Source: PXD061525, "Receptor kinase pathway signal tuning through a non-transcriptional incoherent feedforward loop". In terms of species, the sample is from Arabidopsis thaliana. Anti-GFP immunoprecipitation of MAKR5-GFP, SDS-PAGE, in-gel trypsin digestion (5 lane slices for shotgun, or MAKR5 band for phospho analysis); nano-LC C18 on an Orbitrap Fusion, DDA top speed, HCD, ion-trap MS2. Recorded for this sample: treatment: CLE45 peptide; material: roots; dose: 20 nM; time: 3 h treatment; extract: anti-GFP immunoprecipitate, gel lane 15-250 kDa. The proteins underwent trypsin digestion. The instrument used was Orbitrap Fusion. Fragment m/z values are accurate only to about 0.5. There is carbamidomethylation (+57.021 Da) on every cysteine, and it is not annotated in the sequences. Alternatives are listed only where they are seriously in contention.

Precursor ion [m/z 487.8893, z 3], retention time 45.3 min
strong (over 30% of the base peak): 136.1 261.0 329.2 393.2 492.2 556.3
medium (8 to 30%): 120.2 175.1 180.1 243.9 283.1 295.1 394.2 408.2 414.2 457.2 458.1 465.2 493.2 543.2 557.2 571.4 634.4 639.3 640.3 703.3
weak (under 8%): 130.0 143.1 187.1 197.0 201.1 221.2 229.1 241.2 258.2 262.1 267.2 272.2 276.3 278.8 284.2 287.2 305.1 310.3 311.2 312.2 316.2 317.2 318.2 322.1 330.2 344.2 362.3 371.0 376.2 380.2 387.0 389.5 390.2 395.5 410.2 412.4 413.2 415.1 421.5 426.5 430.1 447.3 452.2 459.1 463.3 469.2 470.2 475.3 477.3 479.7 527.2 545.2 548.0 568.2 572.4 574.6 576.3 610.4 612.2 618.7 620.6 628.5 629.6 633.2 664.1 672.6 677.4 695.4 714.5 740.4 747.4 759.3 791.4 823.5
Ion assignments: 175.1 (y1 +R); 322.1 (y2 +M(ox)); 393.2 (y3 +A); 556.3 (y4 +Y); 703.3 (y5 +F); 261.0 (b2 +IM(ox)); 408.2 (b3 +F); 759.3 (b6 +YST); 120.2 (imm F); 136.1 (imm Y); 394.2 (y3 iso1); 557.2 (y4 iso1)
Best hit: IM(ox)FYSTFYAM(ox)R, 0.99
Monoisotopic mass: 1460.6468 Da | Mass error: -0.5 ppm | Matched intensity: 29% | Backbone bonds with an ion: 7 of 10 | Precursor neutral mass: 1460.646 Da | Residues the ladder does not order: I1-M2, Y4-T6